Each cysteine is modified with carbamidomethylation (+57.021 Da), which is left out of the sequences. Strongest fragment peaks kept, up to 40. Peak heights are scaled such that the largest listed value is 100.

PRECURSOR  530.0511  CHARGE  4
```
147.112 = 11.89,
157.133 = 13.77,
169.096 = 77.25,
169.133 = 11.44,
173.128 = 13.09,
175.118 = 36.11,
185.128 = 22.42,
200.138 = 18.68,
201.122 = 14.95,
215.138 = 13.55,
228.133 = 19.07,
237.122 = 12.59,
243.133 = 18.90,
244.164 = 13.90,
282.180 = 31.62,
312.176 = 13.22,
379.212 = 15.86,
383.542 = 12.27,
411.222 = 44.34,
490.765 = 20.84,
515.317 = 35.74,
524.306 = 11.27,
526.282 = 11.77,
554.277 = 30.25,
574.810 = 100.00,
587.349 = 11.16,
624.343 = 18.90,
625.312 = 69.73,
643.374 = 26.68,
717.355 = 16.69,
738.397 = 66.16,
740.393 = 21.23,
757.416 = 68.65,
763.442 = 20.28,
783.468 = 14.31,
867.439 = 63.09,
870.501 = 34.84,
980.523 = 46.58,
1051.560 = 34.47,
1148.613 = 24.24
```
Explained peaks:
175.118	y_1
312.176	y_2
554.277	y_4
625.312	y_5
738.397	y_6
867.439	y_7
980.523	y_8
490.765	y_8++
1051.560	y_9
526.282	y_9++
1148.613	y_10
574.810	y_10++
383.542	y_10+++
624.343	y_11++
515.317	b_5
643.374	b_6
757.416	b_7
379.212	b_7++
870.501	b_8
740.393	b_7-NH3
157.133	internal AL-CO
169.096	internal PA
173.128	internal IS-CO
185.128	internal AL
200.138	internal VQ-CO
201.122	internal IS
215.138	internal LE-CO
228.133	internal VQ
243.133	internal LE
282.180	internal PAL
411.222	internal PALE
524.306	internal PALEI
Top hit: KISSVQNIVPALEIANQHR
Confidence: almost certain
Also possible: nothing close
Mods: none
Elemental formula: C92H157N29O28
Monoisotopic mass: 2116.1753 Da
Mass error: +0.0 ppm
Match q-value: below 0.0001

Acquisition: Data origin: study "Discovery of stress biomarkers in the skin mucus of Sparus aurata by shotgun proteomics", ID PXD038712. Source organism: Sparus aurata. Experimental condition: material: skin mucus; treatment: hypoxia. Protease used: trypsin. Instrument: Q Exactive.